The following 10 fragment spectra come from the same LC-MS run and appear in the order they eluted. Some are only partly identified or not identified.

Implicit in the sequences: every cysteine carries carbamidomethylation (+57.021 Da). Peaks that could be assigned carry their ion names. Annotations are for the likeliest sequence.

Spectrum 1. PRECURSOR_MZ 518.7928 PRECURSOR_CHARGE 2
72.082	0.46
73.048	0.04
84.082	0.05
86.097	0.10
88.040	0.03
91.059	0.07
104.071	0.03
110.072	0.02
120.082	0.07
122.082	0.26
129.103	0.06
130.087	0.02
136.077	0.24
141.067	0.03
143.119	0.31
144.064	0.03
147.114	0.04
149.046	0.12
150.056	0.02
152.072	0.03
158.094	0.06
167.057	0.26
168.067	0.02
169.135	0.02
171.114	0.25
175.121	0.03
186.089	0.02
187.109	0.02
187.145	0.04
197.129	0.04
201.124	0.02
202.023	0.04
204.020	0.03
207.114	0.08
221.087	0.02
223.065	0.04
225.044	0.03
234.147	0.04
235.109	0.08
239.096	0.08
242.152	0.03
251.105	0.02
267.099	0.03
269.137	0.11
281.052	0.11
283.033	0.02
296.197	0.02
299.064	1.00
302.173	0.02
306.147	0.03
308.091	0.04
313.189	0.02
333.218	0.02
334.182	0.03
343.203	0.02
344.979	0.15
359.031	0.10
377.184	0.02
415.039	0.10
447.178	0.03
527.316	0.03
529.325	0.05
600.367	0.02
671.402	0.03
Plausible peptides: no peptide assigned
Neutral mass: 1035.571 Da

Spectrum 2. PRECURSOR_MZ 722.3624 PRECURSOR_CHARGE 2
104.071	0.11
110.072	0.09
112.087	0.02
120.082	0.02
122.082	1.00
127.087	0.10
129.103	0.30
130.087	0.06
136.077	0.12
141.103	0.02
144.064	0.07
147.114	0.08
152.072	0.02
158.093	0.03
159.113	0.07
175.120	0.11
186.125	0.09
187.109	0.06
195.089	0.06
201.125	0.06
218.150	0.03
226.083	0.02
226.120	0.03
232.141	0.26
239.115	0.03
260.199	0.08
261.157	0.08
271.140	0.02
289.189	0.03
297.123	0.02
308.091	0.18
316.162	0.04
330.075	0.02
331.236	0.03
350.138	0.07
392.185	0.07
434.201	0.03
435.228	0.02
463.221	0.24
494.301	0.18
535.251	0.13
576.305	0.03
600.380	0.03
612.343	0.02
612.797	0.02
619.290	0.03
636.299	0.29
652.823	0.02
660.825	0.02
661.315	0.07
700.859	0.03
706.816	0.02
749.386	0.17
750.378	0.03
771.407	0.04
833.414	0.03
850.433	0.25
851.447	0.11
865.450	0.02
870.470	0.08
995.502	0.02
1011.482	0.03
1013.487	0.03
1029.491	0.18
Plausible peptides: unknown
Neutral mass: 1442.710 Da

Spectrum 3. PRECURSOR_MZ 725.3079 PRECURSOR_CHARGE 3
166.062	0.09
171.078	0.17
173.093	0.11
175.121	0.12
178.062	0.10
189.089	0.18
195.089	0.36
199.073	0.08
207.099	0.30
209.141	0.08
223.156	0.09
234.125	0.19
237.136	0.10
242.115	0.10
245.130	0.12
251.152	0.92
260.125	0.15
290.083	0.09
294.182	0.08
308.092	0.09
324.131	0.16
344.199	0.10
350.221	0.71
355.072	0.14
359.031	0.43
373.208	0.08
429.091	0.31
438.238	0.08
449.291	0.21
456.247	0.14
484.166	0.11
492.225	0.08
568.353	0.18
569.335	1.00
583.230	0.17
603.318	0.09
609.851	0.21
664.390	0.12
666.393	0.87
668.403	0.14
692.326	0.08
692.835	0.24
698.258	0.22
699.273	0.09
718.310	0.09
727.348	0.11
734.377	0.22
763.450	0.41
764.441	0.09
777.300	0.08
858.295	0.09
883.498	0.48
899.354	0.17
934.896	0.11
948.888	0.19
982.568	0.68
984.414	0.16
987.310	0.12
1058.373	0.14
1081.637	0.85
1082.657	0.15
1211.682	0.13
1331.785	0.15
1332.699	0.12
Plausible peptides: unknown
Neutral mass: 2172.902 Da

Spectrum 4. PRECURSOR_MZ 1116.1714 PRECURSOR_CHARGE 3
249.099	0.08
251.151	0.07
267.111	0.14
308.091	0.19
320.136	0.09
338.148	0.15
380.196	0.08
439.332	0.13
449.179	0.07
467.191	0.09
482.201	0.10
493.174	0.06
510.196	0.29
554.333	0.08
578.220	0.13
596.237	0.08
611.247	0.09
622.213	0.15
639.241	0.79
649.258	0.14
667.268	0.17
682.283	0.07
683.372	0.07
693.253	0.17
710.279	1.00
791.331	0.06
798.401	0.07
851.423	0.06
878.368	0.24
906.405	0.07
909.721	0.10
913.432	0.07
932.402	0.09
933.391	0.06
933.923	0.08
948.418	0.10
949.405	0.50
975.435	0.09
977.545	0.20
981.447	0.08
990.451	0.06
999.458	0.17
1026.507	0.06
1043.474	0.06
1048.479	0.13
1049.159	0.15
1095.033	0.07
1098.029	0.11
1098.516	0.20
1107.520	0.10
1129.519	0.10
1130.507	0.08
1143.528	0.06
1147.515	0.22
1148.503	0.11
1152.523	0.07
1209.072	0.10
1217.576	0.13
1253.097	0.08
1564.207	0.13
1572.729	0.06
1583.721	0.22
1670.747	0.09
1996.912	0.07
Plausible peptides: no reliable match
Neutral mass: 3345.492 Da

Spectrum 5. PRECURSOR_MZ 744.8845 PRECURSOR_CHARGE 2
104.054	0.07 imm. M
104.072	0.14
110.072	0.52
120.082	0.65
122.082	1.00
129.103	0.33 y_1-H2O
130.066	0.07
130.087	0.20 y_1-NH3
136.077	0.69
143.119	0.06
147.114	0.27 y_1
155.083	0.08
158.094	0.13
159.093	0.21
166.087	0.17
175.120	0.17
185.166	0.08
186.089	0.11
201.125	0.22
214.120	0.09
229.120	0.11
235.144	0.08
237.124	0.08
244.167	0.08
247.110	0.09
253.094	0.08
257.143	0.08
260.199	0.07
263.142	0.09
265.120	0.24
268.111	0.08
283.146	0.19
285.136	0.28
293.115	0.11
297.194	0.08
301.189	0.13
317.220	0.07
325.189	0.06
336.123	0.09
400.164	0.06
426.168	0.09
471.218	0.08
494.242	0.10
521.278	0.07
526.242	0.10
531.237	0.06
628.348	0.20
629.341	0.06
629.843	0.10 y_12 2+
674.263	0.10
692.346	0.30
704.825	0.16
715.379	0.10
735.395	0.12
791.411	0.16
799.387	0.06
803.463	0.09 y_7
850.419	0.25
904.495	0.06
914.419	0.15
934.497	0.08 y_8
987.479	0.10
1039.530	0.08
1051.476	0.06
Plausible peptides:
* ETPGGLMEVVEVTK (confidence 75%)
Neutral mass: 1487.754 Da
Likely also present: EYFHDMFGM[+15.9949]GIK, charge 2, m/z 745.83; its peaks: y_2 = 260.20, b_2 = 293.12, y_3 = 317.22, y_5 = 521.28, y_7 = 799.39, y_8 = 914.42, y_9 = 1051.48

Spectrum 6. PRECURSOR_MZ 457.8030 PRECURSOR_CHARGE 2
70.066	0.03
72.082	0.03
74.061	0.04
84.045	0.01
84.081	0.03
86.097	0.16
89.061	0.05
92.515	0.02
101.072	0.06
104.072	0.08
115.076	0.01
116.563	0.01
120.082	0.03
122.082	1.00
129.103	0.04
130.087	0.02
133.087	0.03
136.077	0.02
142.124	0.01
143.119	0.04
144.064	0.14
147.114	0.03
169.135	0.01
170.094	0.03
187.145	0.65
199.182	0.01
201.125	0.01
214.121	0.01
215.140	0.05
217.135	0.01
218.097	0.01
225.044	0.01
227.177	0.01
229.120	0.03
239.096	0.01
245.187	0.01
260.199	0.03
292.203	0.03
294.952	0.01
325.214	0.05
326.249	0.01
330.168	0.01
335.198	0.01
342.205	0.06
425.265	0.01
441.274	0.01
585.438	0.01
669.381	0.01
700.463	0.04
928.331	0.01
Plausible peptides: none found
Neutral mass: 913.591 Da

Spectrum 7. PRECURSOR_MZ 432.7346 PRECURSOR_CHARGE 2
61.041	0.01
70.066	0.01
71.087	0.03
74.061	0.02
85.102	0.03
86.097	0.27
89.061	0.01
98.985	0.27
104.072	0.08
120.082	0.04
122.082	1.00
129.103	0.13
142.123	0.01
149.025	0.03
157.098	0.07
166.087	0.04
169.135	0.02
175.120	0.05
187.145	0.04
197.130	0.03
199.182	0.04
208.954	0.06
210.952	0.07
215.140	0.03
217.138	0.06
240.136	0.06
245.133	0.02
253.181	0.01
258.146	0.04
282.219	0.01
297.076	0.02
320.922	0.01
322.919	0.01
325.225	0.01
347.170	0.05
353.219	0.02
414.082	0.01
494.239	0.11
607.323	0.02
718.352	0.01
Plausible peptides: none found
Neutral mass: 863.455 Da

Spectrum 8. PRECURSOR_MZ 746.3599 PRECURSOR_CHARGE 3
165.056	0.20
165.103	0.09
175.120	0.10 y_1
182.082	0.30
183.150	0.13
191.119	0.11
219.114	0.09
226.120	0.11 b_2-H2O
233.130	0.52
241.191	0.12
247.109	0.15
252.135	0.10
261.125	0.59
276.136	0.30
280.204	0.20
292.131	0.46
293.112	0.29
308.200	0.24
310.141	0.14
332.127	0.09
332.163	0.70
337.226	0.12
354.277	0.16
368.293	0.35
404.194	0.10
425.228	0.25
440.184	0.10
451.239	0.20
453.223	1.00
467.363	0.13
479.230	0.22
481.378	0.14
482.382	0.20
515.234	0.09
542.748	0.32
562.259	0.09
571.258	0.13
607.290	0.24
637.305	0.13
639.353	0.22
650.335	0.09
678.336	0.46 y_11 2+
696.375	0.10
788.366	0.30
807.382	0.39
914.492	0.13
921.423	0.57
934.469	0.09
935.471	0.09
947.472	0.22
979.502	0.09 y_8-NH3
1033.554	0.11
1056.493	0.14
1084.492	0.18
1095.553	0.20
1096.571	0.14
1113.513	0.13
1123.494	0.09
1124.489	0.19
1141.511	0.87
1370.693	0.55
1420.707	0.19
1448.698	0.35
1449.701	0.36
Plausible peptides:
* DKSQSM[+15.9949]TSVMEALHRESQR via the M+1 peak (confidence 25%)
Neutral mass: 2236.058 Da (M+1 peak)

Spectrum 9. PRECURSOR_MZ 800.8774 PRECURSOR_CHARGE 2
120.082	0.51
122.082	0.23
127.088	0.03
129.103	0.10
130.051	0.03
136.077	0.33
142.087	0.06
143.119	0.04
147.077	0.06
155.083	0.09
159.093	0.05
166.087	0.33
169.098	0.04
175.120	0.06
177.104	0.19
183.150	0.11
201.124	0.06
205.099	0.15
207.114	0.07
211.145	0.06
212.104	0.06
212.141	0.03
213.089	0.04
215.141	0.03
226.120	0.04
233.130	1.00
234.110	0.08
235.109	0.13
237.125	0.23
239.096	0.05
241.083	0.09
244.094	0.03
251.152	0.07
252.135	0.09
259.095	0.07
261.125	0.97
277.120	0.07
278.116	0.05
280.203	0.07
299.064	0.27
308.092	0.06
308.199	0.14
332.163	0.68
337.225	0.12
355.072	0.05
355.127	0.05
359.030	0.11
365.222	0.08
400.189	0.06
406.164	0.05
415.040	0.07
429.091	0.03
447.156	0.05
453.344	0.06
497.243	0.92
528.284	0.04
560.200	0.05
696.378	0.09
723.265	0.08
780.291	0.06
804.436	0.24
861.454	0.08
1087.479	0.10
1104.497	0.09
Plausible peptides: not identified
Neutral mass: 1599.740 Da

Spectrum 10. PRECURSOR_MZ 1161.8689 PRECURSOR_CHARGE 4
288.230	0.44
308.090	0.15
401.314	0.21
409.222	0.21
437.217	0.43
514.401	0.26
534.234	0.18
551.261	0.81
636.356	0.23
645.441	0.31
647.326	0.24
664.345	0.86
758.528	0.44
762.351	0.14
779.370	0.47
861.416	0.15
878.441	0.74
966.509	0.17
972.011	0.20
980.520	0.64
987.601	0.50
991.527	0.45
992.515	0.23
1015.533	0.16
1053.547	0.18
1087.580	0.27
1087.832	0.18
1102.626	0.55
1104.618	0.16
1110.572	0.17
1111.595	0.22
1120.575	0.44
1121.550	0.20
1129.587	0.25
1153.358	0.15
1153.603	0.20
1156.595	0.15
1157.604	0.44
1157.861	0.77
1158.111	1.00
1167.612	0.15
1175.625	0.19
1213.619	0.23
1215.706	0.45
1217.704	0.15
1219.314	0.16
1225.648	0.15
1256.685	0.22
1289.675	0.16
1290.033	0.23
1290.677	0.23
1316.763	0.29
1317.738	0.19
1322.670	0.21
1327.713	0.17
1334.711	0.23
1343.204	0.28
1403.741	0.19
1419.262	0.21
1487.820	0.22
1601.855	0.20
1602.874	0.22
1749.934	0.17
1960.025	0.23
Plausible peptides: unassigned
Neutral mass: 4643.446 Da

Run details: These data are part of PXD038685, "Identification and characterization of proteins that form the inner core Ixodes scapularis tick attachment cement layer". The study's record names Ixodes scapularis and Oryctolagus cuniculus. The sample: extract: urea protein extract, trypsin digest. Digest: trypsin. Mass spectrometer used: Q Exactive HF.